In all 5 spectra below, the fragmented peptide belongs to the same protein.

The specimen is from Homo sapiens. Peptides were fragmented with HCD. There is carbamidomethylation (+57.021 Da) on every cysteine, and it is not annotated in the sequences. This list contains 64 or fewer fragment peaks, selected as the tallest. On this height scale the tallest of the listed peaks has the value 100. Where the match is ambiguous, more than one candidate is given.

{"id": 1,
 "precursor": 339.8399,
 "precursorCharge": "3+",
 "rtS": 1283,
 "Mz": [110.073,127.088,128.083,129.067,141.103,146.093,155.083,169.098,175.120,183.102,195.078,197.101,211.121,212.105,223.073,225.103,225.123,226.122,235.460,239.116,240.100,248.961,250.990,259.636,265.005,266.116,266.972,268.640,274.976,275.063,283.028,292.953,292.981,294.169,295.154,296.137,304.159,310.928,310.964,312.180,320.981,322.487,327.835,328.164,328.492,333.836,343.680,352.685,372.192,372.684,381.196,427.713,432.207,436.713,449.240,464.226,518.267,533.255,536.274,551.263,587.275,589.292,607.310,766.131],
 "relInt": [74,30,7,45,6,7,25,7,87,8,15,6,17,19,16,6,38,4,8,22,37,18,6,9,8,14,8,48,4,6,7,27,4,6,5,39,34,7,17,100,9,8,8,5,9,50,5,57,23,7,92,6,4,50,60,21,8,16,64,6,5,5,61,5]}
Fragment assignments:
- imm. H, 110.073
- internal-GP-CO, 127.088
- internal-PA-CO, 141.103
- internal-GP, 155.083
- internal-PA, 169.098
- y1, 175.120
- y3(2+), 225.123
- internal-GPA, 226.122
- y6(3+), 235.460
- b2-H2O, 239.116
- b2-NH3, 240.100
- y4-H2O(2+), 259.636
- y4(2+), 268.640
- y2-H2O, 294.169
- y2-NH3, 295.154
- b3-H2O, 296.137
- y5(2+), 304.159
- y2, 312.180
- parent-H2O(3+), 333.836
- y6-H2O(2+), 343.680
- y6(2+), 352.685
- y7-H2O(2+), 372.192
- y7-NH3(2+), 372.684
- y7(2+), 381.196
- y8-NH3(2+), 436.713
- y3, 449.240
- b5-H2O, 464.226
- y4-H2O, 518.267
- y4, 536.274
- b6-H2O, 551.263
- y5, 607.310
Top hit: QQGPASHHR [0.99]

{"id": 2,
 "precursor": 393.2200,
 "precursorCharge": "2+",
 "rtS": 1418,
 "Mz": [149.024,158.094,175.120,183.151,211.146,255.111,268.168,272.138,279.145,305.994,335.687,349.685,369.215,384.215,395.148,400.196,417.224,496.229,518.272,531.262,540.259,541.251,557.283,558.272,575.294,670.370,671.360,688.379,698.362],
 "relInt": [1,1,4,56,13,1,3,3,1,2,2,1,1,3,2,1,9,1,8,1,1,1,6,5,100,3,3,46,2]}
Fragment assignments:
- y1-NH3, 158.094
- y1, 175.120
- a2, 183.151
- b2, 211.146
- b3, 268.168
- y2-NH3, 272.138
- y6-H2O(2+), 279.145
- y7-H2O(2+), 335.687
- b4, 369.215
- parent-H2O(2+), 384.215
- y4-NH3, 400.196
- y4, 417.224
- y5, 518.272
- y6-H2O, 557.283
- y6-NH3, 558.272
- y6, 575.294
- y7-H2O, 670.370
- y7, 688.379
Top hit: PLGTGANR [0.99]

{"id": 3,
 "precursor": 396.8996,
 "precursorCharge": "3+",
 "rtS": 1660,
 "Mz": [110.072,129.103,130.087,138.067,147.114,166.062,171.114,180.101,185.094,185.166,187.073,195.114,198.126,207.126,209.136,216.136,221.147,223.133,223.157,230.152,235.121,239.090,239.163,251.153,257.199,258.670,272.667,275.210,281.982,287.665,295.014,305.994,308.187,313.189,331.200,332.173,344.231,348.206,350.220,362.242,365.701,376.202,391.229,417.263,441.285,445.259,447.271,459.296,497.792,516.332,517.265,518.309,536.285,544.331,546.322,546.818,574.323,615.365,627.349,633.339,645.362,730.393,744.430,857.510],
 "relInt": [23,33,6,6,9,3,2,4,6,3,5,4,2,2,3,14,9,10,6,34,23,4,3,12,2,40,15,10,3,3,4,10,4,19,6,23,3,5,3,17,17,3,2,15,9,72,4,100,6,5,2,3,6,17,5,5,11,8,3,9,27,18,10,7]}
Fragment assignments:
- imm. H, 110.072
- y1-H2O, 129.103
- y1-NH3, 130.087
- y1, 147.114
- internal-VA, 171.114
- internal-PS, 185.094
- internal-AD, 187.073
- b2, 195.114
- internal-SK-H2O, 198.126
- internal-PH-CO, 207.126
- internal-SK, 216.136
- y4-H2O(2+), 221.147
- b4(2+), 223.133
- internal-HL-CO, 223.157
- y4(2+), 230.152
- internal-PH, 235.121
- internal-HL, 251.153
- y2-H2O, 257.199
- b5(2+), 272.667
- y2, 275.210
- y5(2+), 287.665
- b6(2+), 308.187
- internal-PSK, 313.189
- b3, 332.173
- y3-H2O, 344.231
- internal-PHL, 348.206
- internal-HLV, 350.220
- y3, 362.242
- b7(2+), 365.701
- a4, 417.263
- y4-H2O, 441.285
- b4, 445.259
- internal-PHLV, 447.271
- y4, 459.296
- y9(2+), 497.792
- a5, 516.332
- internal-PHLVA, 518.309
- b5, 544.331
- y10(2+), 546.322
- y5, 574.323
- b6, 615.365
- y6-H2O, 627.349
- internal-PHLVAD, 633.339
- y6, 645.362
- b7, 730.393
- y7, 744.430
- y8, 857.510
Top hit: PPHLVADPSKK [0.99]

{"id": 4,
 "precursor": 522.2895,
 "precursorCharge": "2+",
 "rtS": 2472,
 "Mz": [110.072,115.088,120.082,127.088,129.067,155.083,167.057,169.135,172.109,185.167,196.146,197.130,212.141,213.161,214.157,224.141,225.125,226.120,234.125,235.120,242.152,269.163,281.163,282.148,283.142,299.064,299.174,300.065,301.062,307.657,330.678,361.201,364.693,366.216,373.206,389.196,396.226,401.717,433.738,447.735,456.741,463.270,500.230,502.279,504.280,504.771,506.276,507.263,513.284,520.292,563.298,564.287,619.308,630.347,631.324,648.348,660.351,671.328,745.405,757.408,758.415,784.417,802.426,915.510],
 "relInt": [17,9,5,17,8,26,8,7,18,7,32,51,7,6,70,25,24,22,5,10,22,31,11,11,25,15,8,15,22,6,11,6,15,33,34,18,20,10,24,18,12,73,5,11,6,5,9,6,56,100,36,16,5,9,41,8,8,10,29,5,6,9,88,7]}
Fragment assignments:
- imm. H, 110.072
- internal-GP-CO, 127.088
- internal-GP, 155.083
- a2, 214.157
- b2-H2O, 224.141
- b2-NH3, 225.125
- internal-PQ, 226.120
- internal-PH, 235.120
- b2, 242.152
- y2, 269.163
- b3-H2O, 281.163
- b3-NH3, 282.148
- internal-GPQ, 283.142
- b3, 299.174
- y7-NH3(2+), 364.693
- y3, 366.216
- y7(2+), 373.206
- internal-GPPH, 389.196
- b4, 396.226
- y8(2+), 401.717
- b9-H2O(2+), 447.735
- b9(2+), 456.741
- y4, 463.270
- b5-H2O, 506.276
- b5-NH3, 507.263
- parent-H2O(2+), 513.284
- y5, 520.292
- b6-H2O, 563.298
- y6-NH3, 631.324
- y6, 648.348
- b7-H2O, 660.351
- y7, 745.405
- b8-H2O, 757.408
- y8, 802.426
- y9, 915.510
Top hit: QLGPQGPPHL [0.99]

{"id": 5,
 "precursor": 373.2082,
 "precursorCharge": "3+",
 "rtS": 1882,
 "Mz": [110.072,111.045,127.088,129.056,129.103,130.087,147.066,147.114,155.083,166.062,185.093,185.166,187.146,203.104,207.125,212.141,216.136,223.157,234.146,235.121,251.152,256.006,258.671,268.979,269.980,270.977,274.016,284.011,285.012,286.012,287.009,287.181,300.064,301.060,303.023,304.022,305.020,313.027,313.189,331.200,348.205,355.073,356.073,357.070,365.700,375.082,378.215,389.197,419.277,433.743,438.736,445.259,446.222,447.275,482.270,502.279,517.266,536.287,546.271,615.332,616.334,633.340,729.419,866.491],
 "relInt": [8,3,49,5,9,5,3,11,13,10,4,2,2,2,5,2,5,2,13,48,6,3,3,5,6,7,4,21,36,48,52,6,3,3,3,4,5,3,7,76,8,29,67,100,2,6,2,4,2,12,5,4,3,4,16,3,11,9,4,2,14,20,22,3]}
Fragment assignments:
- imm. H, 110.072
- a2, 127.088
- y1-H2O, 129.103
- y1-NH3, 130.087
- y1, 147.114
- b2, 155.083
- y2-H2O, 216.136
- y2, 234.146
- y3-H2O, 313.189
- y3, 331.200
- internal-PHL, 348.205
- b4, 389.197
- y8(2+), 433.743
- internal-PPHL, 445.259
- internal-PHLV, 447.275
- y9(2+), 482.270
- b5, 502.279
- y5, 517.266
- y6, 616.334
- internal-PHLVAD, 633.340
- y7, 729.419
Top hit: GPPHLVADPSK [0.99]

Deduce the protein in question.
Gastrin (GAST, P01350).

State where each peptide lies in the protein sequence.
PLGTGANR (33-40), QQGPASHHR (49-57), QLGPQGPPHL (59-68), GPPHLVADPSK (64-74), PPHLVADPSKK (65-75).

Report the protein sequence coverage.
34% (34 of 101 residues).